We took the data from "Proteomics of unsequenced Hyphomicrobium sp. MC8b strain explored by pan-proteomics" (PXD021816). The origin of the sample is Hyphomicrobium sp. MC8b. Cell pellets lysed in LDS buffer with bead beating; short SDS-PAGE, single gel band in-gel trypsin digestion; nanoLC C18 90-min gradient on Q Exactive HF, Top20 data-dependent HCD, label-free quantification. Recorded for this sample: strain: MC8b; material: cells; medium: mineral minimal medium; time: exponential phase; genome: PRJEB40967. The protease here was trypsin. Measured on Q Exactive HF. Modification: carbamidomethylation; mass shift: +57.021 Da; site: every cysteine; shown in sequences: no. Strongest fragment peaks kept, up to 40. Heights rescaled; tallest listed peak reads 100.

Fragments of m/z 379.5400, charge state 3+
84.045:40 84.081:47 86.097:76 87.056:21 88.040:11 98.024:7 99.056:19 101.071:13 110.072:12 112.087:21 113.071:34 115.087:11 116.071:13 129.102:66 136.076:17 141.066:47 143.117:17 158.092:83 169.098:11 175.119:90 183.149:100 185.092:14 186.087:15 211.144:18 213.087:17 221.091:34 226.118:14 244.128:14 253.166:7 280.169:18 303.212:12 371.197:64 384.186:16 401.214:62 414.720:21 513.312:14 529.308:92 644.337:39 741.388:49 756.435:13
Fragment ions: internal PL-CO at 183.15, y(4) at 529.31, y(1) at 175.12, a(2) at 158.09, Imm-L/I at 86.10, y(6)++ at 371.20, y(3) at 401.21, y(6) at 741.39, Imm-K-NH3 at 84.08, Imm-E-H2O at 84.05, y(5) at 644.34, Imm-R-NH3 at 112.09, a(1) at 87.06, internal PL at 211.14, internal PD at 213.09, y(3)-NH3 at 384.19, b(2) at 186.09, internal DK at 244.13, internal PD-CO at 185.09, internal AP at 169.10, Imm-D at 88.04
Likeliest peptide: NAPLPDKPER (0.99)
Formula: C49H81N15O16; Precursor error: -0.4 ppm; Matched intensity: 70%; Order not shown by the fragments: N1-A2, P3-L4, P8-E9